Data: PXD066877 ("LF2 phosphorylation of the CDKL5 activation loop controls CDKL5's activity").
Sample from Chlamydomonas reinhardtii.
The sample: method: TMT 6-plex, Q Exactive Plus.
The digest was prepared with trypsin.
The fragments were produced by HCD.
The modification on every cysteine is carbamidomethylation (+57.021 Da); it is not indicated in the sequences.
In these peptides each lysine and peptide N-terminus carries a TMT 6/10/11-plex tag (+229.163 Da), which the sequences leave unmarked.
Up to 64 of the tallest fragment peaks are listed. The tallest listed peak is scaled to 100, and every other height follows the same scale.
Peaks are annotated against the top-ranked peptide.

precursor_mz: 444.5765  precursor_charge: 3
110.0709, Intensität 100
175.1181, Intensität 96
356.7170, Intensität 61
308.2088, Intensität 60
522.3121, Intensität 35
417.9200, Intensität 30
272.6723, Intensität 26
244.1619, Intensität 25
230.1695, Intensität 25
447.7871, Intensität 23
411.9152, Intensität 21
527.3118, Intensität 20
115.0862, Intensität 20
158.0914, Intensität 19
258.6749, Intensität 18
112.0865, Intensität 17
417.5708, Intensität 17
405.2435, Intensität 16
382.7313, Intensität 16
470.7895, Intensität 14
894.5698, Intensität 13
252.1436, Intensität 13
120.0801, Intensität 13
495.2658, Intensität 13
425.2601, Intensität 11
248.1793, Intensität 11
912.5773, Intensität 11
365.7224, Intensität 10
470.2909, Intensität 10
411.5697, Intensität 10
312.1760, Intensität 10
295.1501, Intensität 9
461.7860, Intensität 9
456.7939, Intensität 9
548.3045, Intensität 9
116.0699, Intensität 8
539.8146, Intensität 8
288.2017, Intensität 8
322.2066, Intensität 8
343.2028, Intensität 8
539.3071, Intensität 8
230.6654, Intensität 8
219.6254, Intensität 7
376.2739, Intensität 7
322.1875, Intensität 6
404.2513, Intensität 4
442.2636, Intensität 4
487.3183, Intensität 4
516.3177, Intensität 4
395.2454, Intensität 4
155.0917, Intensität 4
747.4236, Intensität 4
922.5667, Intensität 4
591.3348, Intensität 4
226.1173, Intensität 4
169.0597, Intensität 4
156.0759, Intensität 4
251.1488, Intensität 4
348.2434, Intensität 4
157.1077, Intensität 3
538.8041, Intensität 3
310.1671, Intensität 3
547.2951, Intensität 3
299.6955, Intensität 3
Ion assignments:
y1	175.1181
y2	312.1760
y3	425.2601
y4	522.3121
b2	487.3183
b2(2+)	244.1619
b3(2+)	272.6723
b4(2+)	322.2066
y1-18	157.1077
y1-17	158.0914
y2-17	295.1501
y5-98	591.3348
y7-98	747.4236
b2-17	470.2909
b3-17	527.3118
b5-98(2+)	356.7170
b6-98(2+)	405.2435
b7-98	922.5667
b7-98(2+)	461.7860
prec-98(3+)	411.9152
int(LH)	251.1488
immonium H	110.0709
immonium R-17	112.0865
intact tag	230.1695
Best hit: TRGVS(ph)PLHR (high)
PTMs: phosphorylation on S5; Formula: C51[13C]4H96N18[15N]O17P; Monoisotopic mass: 1330.7074 Da; Matched intensity: 56%; Bonds covered: 7 of 8; From protein: TmcB/TmcC TPR repeats domain-containing protein (CHLRE_01g004157v5, A0A2K3E4W9); Measured neutral mass: 1330.708 Da